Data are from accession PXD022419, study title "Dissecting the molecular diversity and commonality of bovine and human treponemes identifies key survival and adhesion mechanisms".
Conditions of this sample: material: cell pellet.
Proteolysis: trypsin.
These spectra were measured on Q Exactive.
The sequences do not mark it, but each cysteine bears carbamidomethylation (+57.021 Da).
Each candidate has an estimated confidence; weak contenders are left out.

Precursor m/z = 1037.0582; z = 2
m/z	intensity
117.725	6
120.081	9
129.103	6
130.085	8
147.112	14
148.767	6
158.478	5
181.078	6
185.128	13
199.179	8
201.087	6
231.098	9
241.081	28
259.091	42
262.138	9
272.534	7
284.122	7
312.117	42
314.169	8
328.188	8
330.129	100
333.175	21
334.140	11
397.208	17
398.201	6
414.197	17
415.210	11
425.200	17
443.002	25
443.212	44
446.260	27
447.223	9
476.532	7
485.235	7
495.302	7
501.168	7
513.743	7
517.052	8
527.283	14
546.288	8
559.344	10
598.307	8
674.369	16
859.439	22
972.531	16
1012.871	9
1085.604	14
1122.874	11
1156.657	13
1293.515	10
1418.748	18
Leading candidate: EEAILVDFALLNADILADK
Match confidence: 0.99
Formula: C94H153N21O31 | Error: -1.1 ppm | Intensity explained: 73% | Source protein: Flagellar filament outer layer protein (HMPREF9195_02104, A0AA87TE87) | Measured neutral mass: 2072.102 Da
Annotation:
117.725	6	?
120.081	9	F immonium
129.103	6	y(1)-H2O
130.085	8	y(1)-NH3
147.112	14	y(1)
148.767	6	?
158.478	5	?
181.078	6	?
185.128	13	internal AI
199.179	8	?
201.087	6	internal EA
231.098	9	a(2)
241.081	28	b(2)-H2O
259.091	42	b(2)
262.138	9	y(2)
272.534	7	?
284.122	7	?
312.117	42	b(3)-H2O
314.169	8	internal EAI
328.188	8	internal LVD
330.129	100	b(3)
333.175	21	y(3)
334.140	11	internal DFA
397.208	17	?
398.201	6	?
414.197	17	internal LNAD
415.210	11	?
425.200	17	b(4)-H2O
443.002	25	?
443.212	44	b(4)
446.260	27	y(4)
447.223	9	internal DFAL
476.532	7	?
485.235	7	?
495.302	7	?
501.168	7	?
513.743	7	?
517.052	8	?
527.283	14	?
546.288	8	?
559.344	10	y(5)
598.307	8	?
674.369	16	y(6)
859.439	22	y(8)
972.531	16	y(9)
1012.871	9	?
1085.604	14	y(10)
1122.874	11	?
1156.657	13	y(11)
1293.515	10	?
1418.748	18	y(13)